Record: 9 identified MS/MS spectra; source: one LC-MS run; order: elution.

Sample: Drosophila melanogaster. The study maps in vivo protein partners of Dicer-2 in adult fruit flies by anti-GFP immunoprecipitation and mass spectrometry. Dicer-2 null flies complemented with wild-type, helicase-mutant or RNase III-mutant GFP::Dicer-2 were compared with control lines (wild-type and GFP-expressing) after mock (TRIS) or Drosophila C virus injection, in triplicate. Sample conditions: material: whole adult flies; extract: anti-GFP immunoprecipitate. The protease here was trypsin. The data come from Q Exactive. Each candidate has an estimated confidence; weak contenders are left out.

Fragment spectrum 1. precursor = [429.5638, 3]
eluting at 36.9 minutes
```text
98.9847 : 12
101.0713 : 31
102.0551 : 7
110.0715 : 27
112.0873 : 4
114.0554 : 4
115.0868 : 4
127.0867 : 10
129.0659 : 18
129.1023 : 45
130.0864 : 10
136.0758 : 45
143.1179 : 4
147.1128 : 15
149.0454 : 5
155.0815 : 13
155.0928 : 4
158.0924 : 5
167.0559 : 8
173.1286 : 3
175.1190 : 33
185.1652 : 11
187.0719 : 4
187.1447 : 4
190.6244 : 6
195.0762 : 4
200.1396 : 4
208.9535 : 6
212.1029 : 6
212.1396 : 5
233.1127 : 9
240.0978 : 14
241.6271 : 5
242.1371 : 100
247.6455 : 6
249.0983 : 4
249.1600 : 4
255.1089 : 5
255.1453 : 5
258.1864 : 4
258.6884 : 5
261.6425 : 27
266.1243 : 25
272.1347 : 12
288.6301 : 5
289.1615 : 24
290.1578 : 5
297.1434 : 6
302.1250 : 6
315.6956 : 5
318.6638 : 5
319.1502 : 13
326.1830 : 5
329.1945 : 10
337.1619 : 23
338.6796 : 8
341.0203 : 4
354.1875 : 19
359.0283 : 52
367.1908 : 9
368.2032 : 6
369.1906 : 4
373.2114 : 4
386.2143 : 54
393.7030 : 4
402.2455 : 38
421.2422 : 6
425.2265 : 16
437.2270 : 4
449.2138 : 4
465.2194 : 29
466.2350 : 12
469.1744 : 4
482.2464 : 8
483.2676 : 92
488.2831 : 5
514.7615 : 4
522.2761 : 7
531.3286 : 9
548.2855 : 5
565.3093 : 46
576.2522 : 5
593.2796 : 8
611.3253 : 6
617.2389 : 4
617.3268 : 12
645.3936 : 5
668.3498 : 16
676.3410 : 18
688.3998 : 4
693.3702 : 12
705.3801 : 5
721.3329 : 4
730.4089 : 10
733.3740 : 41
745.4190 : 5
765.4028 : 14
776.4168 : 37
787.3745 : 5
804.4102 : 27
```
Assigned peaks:
112.0873	R-17 immonium
158.0924	y1-17
175.1190	y1
212.1029	b3
242.1371	y5^2
255.1453	y2-17
261.6425	b6^2
329.1945	y3
338.6796	b8^2
367.1908	b9^2
368.2032	b4
369.1906	y4-17
386.2143	y4
393.7030	b10-18^2
425.2265	b5
483.2676	y5
522.2761	b6
611.3253	y7
668.3498	y8
705.3801	a9
733.3740	b9
765.4028	y9
776.4168	a10
804.4102	b10
Match: GGPRGPPGGAPGGPR
Assignment confidence: near certain, 99%
Modified residues: none
Explained intensity: 39%
Observed mass: 1285.670 Da
Order not shown by the fragments: G1-P3, G13-P14
Further peaks fit a co-eluting peptide: HQAQQQYLNR [z=3] - b2 266.1243, y2 289.1615, b3 337.1619, y3 402.2455, b4 465.2194, y4 565.3093, b5 593.2796, y5 693.3702, b6 721.3329

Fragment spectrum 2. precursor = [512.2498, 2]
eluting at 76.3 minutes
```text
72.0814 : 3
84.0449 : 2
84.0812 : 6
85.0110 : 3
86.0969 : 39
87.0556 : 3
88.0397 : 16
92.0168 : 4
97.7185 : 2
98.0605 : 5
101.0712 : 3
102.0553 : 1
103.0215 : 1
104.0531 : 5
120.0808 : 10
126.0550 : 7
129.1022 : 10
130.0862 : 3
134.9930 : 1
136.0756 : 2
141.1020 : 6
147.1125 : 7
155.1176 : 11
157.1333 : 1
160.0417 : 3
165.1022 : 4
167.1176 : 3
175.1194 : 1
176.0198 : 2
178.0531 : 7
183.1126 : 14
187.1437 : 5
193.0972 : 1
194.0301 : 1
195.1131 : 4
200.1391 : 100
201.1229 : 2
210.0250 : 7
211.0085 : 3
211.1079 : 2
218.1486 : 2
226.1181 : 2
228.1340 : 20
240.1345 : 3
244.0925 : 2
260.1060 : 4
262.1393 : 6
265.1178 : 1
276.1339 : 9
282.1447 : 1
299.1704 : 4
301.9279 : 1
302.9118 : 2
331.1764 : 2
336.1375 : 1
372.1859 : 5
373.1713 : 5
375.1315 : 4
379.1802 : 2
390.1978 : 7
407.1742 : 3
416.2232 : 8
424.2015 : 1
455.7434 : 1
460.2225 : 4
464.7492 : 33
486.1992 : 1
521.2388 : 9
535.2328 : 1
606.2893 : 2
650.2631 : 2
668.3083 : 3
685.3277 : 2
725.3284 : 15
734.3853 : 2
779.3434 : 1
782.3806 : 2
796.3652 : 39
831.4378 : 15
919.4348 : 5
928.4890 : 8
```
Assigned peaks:
84.0449	Q-17 immonium
84.0812	K-17 immonium
86.0969	L/I immonium
87.0556	a1
88.0397	D immonium
101.0712	Q immonium
104.0531	M immonium
120.0808	F immonium
129.1022	y1-18
130.0862	y1-17
147.1125	y1
200.1391	a2
211.1079	b2-17
228.1340	b2
244.0925	int. QD
260.1060	int. MQ
262.1393	y2
276.1339	int. AGF
282.1447	b3-17
299.1704	b3
336.1375	int. GFM
372.1859	y3-18
373.1713	y3-17
375.1315	int. MQD
390.1978	y3
407.1742	int. FMQ
521.2388	y4
668.3083	y5
725.3284	y6
779.3434	y7-17
796.3652	y7
Match: NIAGFMQDK
Assignment confidence: near certain, 99%
Modified residues: none
Explained intensity: 63%
Observed mass: 1022.485 Da
Order not shown by the fragments: N1-I2

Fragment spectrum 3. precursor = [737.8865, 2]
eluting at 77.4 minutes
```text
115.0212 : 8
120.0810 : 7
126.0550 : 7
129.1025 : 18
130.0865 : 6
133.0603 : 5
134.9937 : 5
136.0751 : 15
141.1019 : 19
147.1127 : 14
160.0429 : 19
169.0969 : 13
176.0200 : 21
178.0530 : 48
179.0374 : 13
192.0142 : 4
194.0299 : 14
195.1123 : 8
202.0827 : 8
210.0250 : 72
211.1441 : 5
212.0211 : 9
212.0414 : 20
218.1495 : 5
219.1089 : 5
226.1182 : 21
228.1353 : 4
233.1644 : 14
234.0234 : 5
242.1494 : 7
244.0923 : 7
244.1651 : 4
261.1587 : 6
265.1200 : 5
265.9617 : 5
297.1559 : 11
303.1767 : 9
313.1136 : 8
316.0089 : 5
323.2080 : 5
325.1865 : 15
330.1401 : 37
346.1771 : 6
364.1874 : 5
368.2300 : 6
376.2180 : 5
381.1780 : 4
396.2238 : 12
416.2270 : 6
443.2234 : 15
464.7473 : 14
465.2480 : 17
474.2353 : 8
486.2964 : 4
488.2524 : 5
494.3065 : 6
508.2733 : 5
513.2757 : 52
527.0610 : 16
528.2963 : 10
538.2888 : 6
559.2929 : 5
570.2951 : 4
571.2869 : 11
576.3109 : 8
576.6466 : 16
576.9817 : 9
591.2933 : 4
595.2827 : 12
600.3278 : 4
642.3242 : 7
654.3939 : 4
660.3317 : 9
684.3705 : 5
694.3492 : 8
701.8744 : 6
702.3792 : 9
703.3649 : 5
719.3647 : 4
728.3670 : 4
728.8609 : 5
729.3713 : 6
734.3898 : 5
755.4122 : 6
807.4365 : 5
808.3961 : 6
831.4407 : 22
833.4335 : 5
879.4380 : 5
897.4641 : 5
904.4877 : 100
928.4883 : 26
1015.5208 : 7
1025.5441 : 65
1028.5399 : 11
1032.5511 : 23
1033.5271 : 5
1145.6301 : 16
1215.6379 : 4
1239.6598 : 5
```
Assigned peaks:
136.0751	Y immonium
202.0827	b2
303.1767	y2
313.1136	b3-17
330.1401	b3
443.2234	b4
571.2869	b5
595.2827	y4
694.3492	y5
729.3713	p-17^2
807.4365	y6
904.4877	y7
1015.5208	y8-17
1025.5441	b9-18
1032.5511	y8
1145.6301	y9
Match: SNQLQPIVYEQR
Assignment confidence: near certain, 99%
Modified residues: none
Explained intensity: 29%
Observed mass: 1473.758 Da
Order not shown by the fragments: S1-N2, Y9-E10, Q11-R12

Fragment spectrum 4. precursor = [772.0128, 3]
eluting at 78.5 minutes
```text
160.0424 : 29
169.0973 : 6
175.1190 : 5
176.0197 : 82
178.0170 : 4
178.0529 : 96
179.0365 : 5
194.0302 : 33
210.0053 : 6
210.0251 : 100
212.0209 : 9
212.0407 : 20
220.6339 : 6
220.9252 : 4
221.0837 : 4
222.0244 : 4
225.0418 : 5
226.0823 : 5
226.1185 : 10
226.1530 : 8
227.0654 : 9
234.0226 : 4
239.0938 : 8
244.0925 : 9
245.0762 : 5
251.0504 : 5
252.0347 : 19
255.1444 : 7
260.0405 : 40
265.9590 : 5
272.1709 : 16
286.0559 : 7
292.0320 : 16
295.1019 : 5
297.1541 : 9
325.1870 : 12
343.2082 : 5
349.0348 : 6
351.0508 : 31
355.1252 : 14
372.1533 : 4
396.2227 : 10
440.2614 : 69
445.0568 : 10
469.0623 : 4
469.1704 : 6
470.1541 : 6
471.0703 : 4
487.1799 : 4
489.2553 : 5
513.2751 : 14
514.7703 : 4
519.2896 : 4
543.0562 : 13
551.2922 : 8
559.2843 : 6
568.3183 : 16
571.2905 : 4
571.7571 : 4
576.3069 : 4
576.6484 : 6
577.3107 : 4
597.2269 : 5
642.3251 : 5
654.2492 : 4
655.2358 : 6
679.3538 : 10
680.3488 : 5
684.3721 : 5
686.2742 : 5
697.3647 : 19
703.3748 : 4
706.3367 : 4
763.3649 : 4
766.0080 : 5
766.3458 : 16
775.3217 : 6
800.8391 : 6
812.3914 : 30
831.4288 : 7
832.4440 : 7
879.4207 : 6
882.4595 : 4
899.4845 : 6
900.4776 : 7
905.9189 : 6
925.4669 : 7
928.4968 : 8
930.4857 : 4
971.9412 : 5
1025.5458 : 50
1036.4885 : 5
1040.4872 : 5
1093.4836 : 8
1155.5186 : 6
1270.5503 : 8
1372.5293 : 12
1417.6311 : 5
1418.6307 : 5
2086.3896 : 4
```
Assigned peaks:
175.1190	y1
220.6339	y4^2
226.0823	b2-18
227.0654	b2-17
244.0925	b2
255.1444	y2-17
272.1709	y2
297.1541	int. QPA
343.2082	y3
355.1252	b3-17
372.1533	b3
440.2614	y4
469.1704	b4-18
470.1541	b4-17
487.1799	b4
551.2922	y5-17
568.3183	y5
597.2269	b5-18
654.2492	b6-18
655.2358	b6-17
679.3538	y6-18
686.2742	b12-18^2
697.3647	y6
766.0080	p-18^3
766.3458	p-17^3
812.3914	y7
905.9189	y16-17^2
925.4669	y8
971.9412	y17^2
1040.4872	y9
1093.4836	y19^2
1155.5186	y10
1270.5503	y11
1372.5293	b12-17
1417.6311	y12
1418.6307	y12 13C
Match: QDQDQGPKFDDDLDEQPAPR
Assignment confidence: near certain, 99%
Modified residues: none
Explained intensity: 30%
Observed mass: 2313.017 Da
Order not shown by the fragments: Q5-K8

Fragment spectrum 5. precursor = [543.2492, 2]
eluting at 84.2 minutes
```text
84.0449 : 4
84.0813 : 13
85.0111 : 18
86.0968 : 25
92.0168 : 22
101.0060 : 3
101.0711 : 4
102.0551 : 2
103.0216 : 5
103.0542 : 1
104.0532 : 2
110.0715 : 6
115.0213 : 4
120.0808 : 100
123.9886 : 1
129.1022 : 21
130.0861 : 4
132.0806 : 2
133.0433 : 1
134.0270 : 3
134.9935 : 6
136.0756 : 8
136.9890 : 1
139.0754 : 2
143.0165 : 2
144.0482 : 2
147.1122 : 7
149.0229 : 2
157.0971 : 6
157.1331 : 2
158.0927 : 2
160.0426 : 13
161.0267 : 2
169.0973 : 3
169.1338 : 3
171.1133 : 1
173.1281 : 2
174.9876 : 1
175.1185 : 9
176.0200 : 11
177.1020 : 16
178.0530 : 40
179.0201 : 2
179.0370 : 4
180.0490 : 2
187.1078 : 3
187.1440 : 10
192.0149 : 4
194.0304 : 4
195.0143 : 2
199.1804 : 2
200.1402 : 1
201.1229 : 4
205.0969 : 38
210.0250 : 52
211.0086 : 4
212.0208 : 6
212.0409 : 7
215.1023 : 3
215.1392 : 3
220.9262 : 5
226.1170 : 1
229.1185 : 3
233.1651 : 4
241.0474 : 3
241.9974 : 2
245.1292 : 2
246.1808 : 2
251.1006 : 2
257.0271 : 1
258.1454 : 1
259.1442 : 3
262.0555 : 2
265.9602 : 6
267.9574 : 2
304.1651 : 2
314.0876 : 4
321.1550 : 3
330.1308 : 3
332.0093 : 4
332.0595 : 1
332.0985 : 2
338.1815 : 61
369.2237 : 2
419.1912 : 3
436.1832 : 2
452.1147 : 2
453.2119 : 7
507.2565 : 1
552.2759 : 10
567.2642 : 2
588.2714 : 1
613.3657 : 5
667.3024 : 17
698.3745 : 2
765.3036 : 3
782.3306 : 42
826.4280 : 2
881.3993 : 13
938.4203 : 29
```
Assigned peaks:
120.0808	F immonium
129.1022	int. GV-28
136.0756	Y immonium
157.0971	int. GV
158.0927	y1-17
175.1185	y1
177.1020	a2
187.1078	int. VD-28
205.0969	b2
215.1023	int. VD
304.1651	b3
321.1550	y2-17
330.1308	int. VDD
338.1815	y2
419.1912	b4
436.1832	y3-17
453.2119	y3
552.2759	y4
667.3024	y5
765.3036	y6-17
782.3306	y6
881.3993	y7
938.4203	y8
Match: FGVDDVDYR
Assignment confidence: near certain, 99%
Modified residues: none
Explained intensity: 50%
Observed mass: 1084.484 Da
Order not shown by the fragments: none

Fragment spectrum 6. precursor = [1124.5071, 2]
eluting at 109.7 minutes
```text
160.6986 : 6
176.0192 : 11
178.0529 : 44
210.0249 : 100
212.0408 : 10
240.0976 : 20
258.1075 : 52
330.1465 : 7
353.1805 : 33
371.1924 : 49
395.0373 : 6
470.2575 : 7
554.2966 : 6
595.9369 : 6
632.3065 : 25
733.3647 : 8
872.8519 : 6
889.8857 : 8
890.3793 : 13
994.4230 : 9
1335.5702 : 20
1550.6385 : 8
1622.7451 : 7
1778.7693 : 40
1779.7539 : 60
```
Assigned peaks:
240.0976	b2-18
258.1075	b2
330.1465	int. PMT
353.1805	b3-18
371.1924	b3
470.2575	b4
632.3065	y5
733.3647	y6
889.8857	y15^2
890.3793	y15^2 13C
1335.5702	y11
1550.6385	y13
1778.7693	y15
Match: EQIVPMTNPNMEMTPMQEK
Assignment confidence: very likely, 90%
Modified residues: none
Explained intensity: 52%
Observed mass: 2247.000 Da
Order not shown by the fragments: E1-Q2, P5-M6, T7-N8, P9-M13, P15-K19

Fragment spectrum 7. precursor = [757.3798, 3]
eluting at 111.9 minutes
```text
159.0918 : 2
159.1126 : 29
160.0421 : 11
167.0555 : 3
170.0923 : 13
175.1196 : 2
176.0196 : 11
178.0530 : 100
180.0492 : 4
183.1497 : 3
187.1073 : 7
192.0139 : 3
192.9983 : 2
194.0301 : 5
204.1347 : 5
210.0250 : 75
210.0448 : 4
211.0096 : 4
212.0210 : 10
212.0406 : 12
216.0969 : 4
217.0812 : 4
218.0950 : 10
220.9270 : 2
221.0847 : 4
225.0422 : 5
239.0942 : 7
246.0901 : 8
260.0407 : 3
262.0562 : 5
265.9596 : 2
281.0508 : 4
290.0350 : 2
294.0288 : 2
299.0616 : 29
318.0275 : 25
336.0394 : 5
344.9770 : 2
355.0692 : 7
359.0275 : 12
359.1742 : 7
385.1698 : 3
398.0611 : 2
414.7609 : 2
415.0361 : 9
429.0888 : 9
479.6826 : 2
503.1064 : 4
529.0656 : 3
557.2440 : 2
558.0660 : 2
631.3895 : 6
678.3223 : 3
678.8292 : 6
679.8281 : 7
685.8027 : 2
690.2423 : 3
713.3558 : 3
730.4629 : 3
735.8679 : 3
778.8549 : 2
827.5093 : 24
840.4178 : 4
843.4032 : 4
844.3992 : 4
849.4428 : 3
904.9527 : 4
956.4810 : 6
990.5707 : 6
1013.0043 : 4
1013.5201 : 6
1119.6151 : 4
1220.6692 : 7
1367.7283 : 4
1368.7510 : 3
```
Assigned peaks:
218.0950	a2
246.0901	b2
359.1742	b3
557.2440	b5-17
631.3895	y5
730.4629	y6
827.5093	y7
840.4178	y14-17^2
956.4810	y16^2
990.5707	y8
1119.6151	y9
1220.6692	y10
1367.7283	y11
Match: NMLSQNSQFTEYPVSQLRK
Assignment confidence: near certain, 99%
Modified residues: none
Explained intensity: 15%
Observed mass: 2269.118 Da
Order not shown by the fragments: N1-M2, S4-Q8, S15-K19

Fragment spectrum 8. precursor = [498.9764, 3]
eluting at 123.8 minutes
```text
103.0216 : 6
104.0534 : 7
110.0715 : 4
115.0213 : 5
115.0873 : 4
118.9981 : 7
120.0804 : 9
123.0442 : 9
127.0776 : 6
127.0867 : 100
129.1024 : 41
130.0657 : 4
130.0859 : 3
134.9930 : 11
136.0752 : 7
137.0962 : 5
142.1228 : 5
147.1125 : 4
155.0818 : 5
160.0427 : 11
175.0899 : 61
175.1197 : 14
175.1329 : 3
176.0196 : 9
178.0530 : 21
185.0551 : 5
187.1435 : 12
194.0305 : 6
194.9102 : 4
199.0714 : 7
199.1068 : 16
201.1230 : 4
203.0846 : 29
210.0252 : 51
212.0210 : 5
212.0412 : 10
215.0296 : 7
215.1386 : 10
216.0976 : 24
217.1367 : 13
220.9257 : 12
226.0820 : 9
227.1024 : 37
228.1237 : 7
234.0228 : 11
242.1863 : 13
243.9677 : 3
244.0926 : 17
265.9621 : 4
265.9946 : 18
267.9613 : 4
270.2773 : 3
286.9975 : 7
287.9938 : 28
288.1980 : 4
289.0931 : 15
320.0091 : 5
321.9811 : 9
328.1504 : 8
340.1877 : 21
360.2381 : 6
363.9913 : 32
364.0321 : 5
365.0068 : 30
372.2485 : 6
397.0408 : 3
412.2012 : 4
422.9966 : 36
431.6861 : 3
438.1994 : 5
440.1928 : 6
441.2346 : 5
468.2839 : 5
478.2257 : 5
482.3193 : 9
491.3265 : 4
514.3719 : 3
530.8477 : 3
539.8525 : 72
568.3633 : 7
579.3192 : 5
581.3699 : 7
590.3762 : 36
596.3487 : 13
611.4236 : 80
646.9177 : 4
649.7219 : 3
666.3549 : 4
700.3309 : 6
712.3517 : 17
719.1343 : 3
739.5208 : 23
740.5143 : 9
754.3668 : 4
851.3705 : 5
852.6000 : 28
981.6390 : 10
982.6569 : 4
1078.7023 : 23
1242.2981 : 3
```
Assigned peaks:
104.0534	M immonium
175.0899	a2
175.1197	y1
203.0846	b2
328.1504	int. TPE
340.1877	int. PEL
441.2346	int. ITPE
468.2839	int. PELK
482.3193	y8-18^2
491.3265	y8^2
514.3719	y4
530.8477	y9-18^2
539.8525	y9^2
581.3699	y10-18^2
590.3762	y10^2
611.4236	y5
646.9177	y11^2
739.5208	y6
852.6000	y7
981.6390	y8
1078.7023	y9
Match: AMITPELKPLILR
Assignment confidence: near certain, 99%
Modified residues: none
Explained intensity: 34%
Observed mass: 1493.907 Da
Order not shown by the fragments: A1-M2

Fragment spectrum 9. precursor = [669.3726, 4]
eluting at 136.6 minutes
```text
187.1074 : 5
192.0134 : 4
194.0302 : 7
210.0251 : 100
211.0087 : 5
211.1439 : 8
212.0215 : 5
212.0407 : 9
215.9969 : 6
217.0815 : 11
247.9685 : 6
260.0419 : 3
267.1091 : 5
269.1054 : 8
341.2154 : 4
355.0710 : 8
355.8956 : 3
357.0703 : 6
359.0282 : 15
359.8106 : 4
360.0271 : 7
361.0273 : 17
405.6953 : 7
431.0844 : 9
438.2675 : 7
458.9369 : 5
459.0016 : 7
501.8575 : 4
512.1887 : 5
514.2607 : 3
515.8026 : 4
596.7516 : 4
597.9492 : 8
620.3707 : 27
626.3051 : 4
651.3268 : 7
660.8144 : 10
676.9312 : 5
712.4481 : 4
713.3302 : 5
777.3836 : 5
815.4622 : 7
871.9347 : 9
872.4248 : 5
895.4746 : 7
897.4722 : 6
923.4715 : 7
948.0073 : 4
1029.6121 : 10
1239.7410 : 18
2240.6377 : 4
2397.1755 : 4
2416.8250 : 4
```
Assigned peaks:
405.6953	b7^2
620.3707	y12^2
626.3051	b5
712.4481	y14^2
713.3302	b6
895.4746	a8
923.4715	b8
1029.6121	y10
1239.7410	y12
Match: GWERPSPIQEAAIPIALSGKDVLAR
Assignment confidence: very likely, 90%
Modified residues: none
Explained intensity: 19%
Observed mass: 2673.461 Da
Order not shown by the fragments: G1-P5, Q9-A11, A12-I13, P14-I15, A16-R25